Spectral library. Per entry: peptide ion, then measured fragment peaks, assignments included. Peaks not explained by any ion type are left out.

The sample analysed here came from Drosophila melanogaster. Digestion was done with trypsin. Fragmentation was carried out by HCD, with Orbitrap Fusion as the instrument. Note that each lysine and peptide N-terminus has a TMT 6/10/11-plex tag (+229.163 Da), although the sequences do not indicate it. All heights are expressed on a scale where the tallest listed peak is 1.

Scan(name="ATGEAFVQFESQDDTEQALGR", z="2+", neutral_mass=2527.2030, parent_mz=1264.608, msms=[
    (774.408,1.00,"y7"),
    (806.422,0.88,"b6"),
    (659.354,0.80,"b5"),
    (588.317,0.70,"b4"),
    (889.435,0.57,"y8"),
    (230.170,0.53,"intact tag"),
    (905.491,0.46,"b7"),
    (301.206,0.39,"b1"),
    (1033.548,0.35,"b8"),
    (1219.551,0.33,"y11"),
    (544.318,0.28,"y5"),
    (778.427,0.26,"a6"),
    (273.212,0.25,"a1"),
    (560.323,0.25,"a4"),
    (402.254,0.21,"b2"),
    (1495.661,0.18,"y13"),
    (175.119,0.17,"y1"),
    (1722.787,0.15,"y15"),
    (1309.657,0.15,"b10"),
    (1180.615,0.14,"b9"),
    (459.275,0.14,"b3"),
    (631.359,0.14,"a5"),
    (1623.721,0.13,"y14"),
    (1606.696,0.12,"y14-17"),
    (416.260,0.11,"y4"),
    (1348.592,0.11,"y12"),
    (1004.462,0.11,"y9"),
    (232.140,0.10,"y2"),
    (374.259,0.10,"a2"),
    (673.359,0.10,"y6"),
    (877.496,0.10,"a7"),
    (345.223,0.09,"y3"),
    (1255.599,0.08,"prec-18^2+"),
    (1869.852,0.08,"y16"),
    (1941.895,0.07,"y17 M+1"),
    (158.092,0.07,"y1-17"),
    (1005.550,0.07,"a8"),
    (527.293,0.06,"y5-17"),
    (1639.772,0.06,"b13"),
    (359.155,0.06,"int TEQ"),
    (1132.521,0.06,"y10"),
    (215.113,0.06,"y2-17"),
    (1940.887,0.05,"y17"),
    (872.411,0.05,"y8-17"),
    (1605.710,0.05,"y14-18"),
    (430.192,0.04,"int TEQA"),
    (328.197,0.04,"y3-17"),
    (987.436,0.04,"y9-17"),
    (228.134,0.04,"int VQ"),
    (1754.805,0.04,"b14"),
    (871.426,0.04,"y8-18"),
    (258.107,0.04,"int EQ"),
    (1152.624,0.04,"a9"),
    (120.081,0.03,"immonium F"),
    (216.097,0.03,"int SQ"),
    (1330.587,0.03,"y12-18"),
    (200.102,0.03,"int QA")
])
Confidence: firm

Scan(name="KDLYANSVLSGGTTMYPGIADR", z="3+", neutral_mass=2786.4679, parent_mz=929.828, msms=[
    (625.859,1.00,"b7^2+"),
    (582.343,0.85,"b6^2+"),
    (351.730,0.59,"b2^2+"),
    (616.854,0.55,"b7-18^2+"),
    (1325.612,0.50,"y13"),
    (628.340,0.49,"y6"),
    (175.119,0.40,"y1"),
    (525.322,0.34,"b5^2+"),
    (489.804,0.32,"b4^2+"),
    (675.394,0.31,"b8^2+"),
    (1439.698,0.31,"y14 M+1"),
    (230.170,0.26,"intact tag"),
    (666.388,0.25,"b8-18^2+"),
    (1438.695,0.25,"y14"),
    (1238.580,0.25,"y12"),
    (408.272,0.22,"b3^2+"),
    (791.402,0.21,"y7"),
    (702.453,0.21,"b2"),
    (732.437,0.16,"b9^2+ M+1"),
    (731.937,0.15,"b9^2+"),
    (978.599,0.14,"b4"),
    (1023.490,0.14,"y9"),
    (611.314,0.13,"y6-17"),
    (1163.678,0.13,"b6"),
    (1250.713,0.13,"b7"),
    (922.443,0.12,"y8"),
    (1181.557,0.12,"y11"),
    (1049.637,0.11,"b5"),
    (815.537,0.11,"b3"),
    (454.228,0.10,"int PGIAD"),
    (1124.540,0.07,"y10"),
    (361.182,0.07,"y3"),
    (155.081,0.07,"int PG"),
    (531.286,0.07,"y5"),
    (1232.701,0.06,"b7-18"),
    (587.426,0.06,"b1"),
    (339.202,0.06,"int PGIA"),
    (950.608,0.06,"a4"),
    (1350.779,0.06,"b8 M+1"),
    (1349.777,0.06,"b8"),
    (1222.718,0.06,"a7"),
    (268.165,0.05,"int PGI"),
    (136.076,0.05,"immonium Y"),
    (1307.599,0.05,"y13-18"),
    (766.942,0.05,"b10-17^2+")
])
Confidence: firm

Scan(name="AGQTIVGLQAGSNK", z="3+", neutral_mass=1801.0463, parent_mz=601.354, msms=[
    (856.507,1.00,"b7"),
    (634.370,0.84,"y4"),
    (700.417,0.81,"b5"),
    (587.333,0.79,"b4"),
    (705.407,0.68,"y5"),
    (230.170,0.61,"intact tag"),
    (799.485,0.37,"b6"),
    (376.275,0.35,"y1"),
    (577.349,0.25,"y3"),
    (490.317,0.24,"y2"),
    (486.286,0.21,"b3"),
    (569.323,0.20,"b4-18"),
    (672.422,0.19,"a5"),
    (969.591,0.18,"b8"),
    (833.466,0.17,"y6"),
    (442.265,0.15,"int QTIV"),
    (816.439,0.15,"y6-17"),
    (143.118,0.13,"int GL-28"),
    (171.112,0.11,"int GL"),
    (559.339,0.10,"y3-18"),
    (242.149,0.07,"int LQ"),
    (682.407,0.07,"b5-18"),
    (408.231,0.07,"y6-18^2+"),
    (1003.571,0.06,"y8"),
    (941.596,0.06,"a8"),
    (299.170,0.06,"int GLQ"),
    (616.359,0.06,"y4-18"),
    (543.306,0.06,"y9-17^2+"),
    (473.291,0.05,"y2-17"),
    (771.491,0.05,"a6"),
    (301.206,0.05,"b1"),
    (358.228,0.05,"b2"),
    (687.397,0.04,"y5-18"),
    (815.456,0.04,"y6-18"),
    (617.342,0.04,"y4-17"),
    (273.212,0.04,"a1"),
    (270.180,0.04,"int IVG"),
    (200.103,0.04,"int QA")
])
Confidence: firm